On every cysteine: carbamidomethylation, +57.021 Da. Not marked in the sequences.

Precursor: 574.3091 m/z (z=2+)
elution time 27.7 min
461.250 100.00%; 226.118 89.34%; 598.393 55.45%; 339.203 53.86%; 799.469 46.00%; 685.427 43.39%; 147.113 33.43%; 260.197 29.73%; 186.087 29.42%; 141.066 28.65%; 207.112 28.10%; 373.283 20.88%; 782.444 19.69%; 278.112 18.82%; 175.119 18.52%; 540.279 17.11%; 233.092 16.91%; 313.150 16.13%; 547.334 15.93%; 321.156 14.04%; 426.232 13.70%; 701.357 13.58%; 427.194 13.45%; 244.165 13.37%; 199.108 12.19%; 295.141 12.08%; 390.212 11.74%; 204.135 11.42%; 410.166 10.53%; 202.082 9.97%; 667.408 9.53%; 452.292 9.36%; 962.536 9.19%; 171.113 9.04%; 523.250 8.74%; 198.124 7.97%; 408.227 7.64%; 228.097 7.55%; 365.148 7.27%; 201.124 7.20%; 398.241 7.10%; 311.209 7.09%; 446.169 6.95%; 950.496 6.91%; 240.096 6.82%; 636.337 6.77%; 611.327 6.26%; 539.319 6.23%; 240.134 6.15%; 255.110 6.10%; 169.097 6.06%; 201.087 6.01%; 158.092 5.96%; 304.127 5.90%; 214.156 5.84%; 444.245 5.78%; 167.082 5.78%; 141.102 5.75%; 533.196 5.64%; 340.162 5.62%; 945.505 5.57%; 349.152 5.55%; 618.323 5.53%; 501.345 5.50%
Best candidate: GGAYNSPQILK (prob. 99%)
Modifications: none
Theoretical neutral mass: 1146.6033 Da
Precursor mass error: +0.3 ppm
Share of listed intensity explained: 44%
Bond coverage: 8 of 10
Protein: Oxygen-dependent choline dehydrogenase (MMYC01_203429, A0A175W912)
Observed mass: 1146.604 Da
Assignments: y1 +K = 147.113; y2 +L = 260.197; y3 +I = 373.283; y4 +Q = 501.345; y5 +P = 598.393; y6 +S = 685.427; y7 +N = 799.469; y8 +Y = 962.536; b3 +GGA = 186.087; b4 +Y = 349.152; y6-H2O = 667.408; y7-NH3 = 782.444; y8-NH3 = 945.505; b5-NH3 = 446.169; b6-NH3 = 533.196; a3 = 158.092; a4 = 321.156; internal SPQ-H2O = 295.141; internal SPQ = 313.150; internal PQI = 339.203; internal YNS = 365.148; internal SPQI = 426.232; internal NSPQ = 427.194

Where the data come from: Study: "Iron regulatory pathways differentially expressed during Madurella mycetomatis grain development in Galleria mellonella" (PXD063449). In terms of species, the sample is from Madurella mycetomatis. Madurella mycetomatis grain formation was studied in a Galleria mellonella larval infection model by transcriptomics. The sample: strain: MM55; material: mycelia; treatment: iron limitation; time: 7 days; medium: iron-deplete yeast nitrogen base with glucose and glutamine, pH 6.5; extract: SDS lysate, FASP tryptic digest. Enzymatic digestion was performed using trypsin. Note that the data were acquired on Q Exactive with HCD fragmentation.